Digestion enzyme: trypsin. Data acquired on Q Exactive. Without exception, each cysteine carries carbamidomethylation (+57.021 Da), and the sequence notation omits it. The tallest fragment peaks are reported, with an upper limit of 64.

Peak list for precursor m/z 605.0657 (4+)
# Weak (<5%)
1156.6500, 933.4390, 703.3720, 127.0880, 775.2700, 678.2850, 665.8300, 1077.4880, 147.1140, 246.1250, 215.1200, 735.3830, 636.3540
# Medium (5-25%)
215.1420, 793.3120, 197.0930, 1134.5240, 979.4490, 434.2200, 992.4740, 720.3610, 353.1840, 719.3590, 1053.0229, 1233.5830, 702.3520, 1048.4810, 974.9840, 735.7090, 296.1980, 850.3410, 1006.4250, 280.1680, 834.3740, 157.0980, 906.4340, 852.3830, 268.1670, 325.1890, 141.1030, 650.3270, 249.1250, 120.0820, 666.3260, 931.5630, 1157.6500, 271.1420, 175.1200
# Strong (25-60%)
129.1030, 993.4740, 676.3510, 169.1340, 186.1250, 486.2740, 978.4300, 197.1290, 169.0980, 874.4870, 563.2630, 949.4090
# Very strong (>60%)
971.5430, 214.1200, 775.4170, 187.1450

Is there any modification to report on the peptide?
Yes, specifically deamidation on N12.

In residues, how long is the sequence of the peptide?
22 residues in total.

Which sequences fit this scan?
VNVGVGAYRDDN(+0.98)GKPVVLECVR
Chance of being right: 0.85
Alternative assignments: none of these (confidence 0.15)

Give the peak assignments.
VG-CO internal 129.1030; VG internal 157.0980; PV-CO internal 169.1340; y1 175.1200; a2 186.1250; b2-NH3 197.0930; PV internal 197.1290; b2 214.1200; NVG internal 271.1420; PVV internal 296.1980; b4-NH3 353.1840; y3 434.2200; y8++ 486.2740; y4 563.2630; y11++ 636.3540; y17+++ 650.3270; y5 676.3510; y19+++ 702.3520; y20+++ 735.3830; y6 775.4170; y7 874.4870; y8 971.5430; y17++ 974.9840; y19++ 1053.0229; y10 1156.6500; y10 isotope 1157.6500

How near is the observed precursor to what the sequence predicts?
The error is +6.9 ppm relative to the theoretical m/z of 605.0615.

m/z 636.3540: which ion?
mz=636.3540; ion=y11++; description=the last 11 residues (NGKPVVLECVR), charge 2+